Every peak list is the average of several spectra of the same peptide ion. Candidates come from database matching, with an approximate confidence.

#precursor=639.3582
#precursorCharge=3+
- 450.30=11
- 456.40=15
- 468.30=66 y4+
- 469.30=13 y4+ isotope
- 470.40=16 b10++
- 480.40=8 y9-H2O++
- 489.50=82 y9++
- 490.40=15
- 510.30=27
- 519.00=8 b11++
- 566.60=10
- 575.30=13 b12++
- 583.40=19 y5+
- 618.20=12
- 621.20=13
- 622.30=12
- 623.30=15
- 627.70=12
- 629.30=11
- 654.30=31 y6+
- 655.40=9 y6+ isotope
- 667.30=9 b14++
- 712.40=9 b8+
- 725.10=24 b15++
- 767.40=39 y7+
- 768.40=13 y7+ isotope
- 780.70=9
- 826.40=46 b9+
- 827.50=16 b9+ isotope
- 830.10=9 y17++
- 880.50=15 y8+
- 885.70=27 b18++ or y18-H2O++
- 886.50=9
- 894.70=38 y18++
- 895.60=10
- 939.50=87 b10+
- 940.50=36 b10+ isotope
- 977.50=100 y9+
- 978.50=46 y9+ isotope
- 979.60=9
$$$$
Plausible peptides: {"KEGGLGGINIPLLADPSHK": "99%"}
Formula: C85H142N24O26
Intensity explained: 80%
Backbone bonds with an ion: 10 of 18
Organism: Schizosaccharomyces pombe
Order not shown by the fragments: G3-I8, P16-K19

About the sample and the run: Sampled organism(s): Schizosaccharomyces pombe. The data were collected using CID fragmentation. Fragments were measured at unit resolution, so match them within 0.5 m/z.